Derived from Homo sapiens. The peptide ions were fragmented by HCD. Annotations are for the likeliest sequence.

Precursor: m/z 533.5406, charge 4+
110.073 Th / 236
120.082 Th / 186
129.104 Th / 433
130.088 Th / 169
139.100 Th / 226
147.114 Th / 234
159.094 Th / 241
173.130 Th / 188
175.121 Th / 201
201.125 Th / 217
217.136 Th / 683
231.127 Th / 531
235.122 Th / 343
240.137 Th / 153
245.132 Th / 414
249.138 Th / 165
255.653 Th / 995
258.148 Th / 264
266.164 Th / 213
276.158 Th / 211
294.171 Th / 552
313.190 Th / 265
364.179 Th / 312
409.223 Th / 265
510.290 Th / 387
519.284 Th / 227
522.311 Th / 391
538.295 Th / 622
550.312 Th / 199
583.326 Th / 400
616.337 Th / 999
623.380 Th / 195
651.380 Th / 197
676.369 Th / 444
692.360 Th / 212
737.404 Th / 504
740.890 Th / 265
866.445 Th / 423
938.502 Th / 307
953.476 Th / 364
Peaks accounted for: 147.114 y1 +K, 276.158 y2 +E, 519.284 y5 +SGV, 616.337 y6 +P, 938.502 y9 +PPQ, 583.326 y11++ +AR, 676.369 y12++ +W, 740.890 y13++ +E, 294.171 b2 +RH, 538.295 b4 +PF, 651.380 b5 +I, 129.104 y1-H2O, 130.088 y1-NH3, 258.148 y2-H2O, 623.380 a5, 217.136 PF-CO internal, 235.122 HP internal, 245.132 PF internal, 110.073 imm H, 120.082 imm F, 159.094 imm W
Plausible peptides:
- RHPFIEWARPPQPSGVEK [99%]
Modified residues: none
Molecular formula: C98H147N29O25
Calculated mass: 2130.1123 Da
Explained intensity: 55%
Organism: Homo sapiens